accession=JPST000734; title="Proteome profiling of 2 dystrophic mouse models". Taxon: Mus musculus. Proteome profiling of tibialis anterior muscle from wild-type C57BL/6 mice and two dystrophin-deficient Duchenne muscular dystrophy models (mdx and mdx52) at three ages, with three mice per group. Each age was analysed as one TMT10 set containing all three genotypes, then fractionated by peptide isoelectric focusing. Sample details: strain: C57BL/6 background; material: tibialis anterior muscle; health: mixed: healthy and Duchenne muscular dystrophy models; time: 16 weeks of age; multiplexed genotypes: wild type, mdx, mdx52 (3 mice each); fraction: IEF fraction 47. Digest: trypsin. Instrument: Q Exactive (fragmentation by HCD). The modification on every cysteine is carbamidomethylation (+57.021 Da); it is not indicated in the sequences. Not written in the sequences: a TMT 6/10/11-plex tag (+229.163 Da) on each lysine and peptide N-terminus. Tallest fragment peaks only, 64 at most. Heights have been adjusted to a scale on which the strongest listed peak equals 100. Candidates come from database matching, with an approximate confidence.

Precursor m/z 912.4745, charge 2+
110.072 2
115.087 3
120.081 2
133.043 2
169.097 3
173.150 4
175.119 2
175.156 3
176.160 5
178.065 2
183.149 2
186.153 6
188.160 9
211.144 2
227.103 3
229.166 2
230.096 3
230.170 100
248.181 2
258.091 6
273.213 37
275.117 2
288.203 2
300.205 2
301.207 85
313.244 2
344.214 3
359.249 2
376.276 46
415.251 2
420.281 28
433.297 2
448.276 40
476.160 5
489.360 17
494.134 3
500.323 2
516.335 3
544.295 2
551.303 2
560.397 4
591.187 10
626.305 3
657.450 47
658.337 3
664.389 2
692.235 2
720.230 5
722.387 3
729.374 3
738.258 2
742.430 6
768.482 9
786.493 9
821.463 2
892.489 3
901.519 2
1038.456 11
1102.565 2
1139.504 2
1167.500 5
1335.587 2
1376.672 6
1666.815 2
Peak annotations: 376.276 [y1] | 489.360 [y2] | 560.397 [y3] | 657.450 [y4] | 786.493 [y5] | 901.519 [y6] | 1376.672 [y9] | 301.207 [b1] | 448.276 [b2] | 1038.456 [b6] | 1167.500 [b7] | 1335.587 [b9] | 359.249 [y1-NH3] | 768.482 [y5-H2O] | 1102.565 [y7-NH3] | 273.213 [a1] | 420.281 [a2] | 1139.504 [a7] | 169.097 [PA internal] | 227.103 [EP internal] | 230.096 [PC-CO internal] | 258.091 [PC internal] | 476.160 [PCW[+31.9898] internal] | 494.134 [CW[+31.9898]D internal] | 591.187 [PCW[+31.9898]D internal] | 720.230 [PCW[+31.9898]DE internal] | 120.081 [F immonium] | 133.043 [C(cam) immonium] | 230.170 [tag ion]
Top hit: AFPCW[+31.9898]DEPAIK
Reliability: highly likely, 90%
Elemental formula: C78[13C]8H128N16[15N]2O23S; Theoretical neutral mass: 1822.9330 Da; Error: +0.8 ppm; Matched intensity: 83%; Backbone bonds with an ion: 8 of 10; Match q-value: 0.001; Species: Mus musculus; Measured neutral mass: 1822.934 Da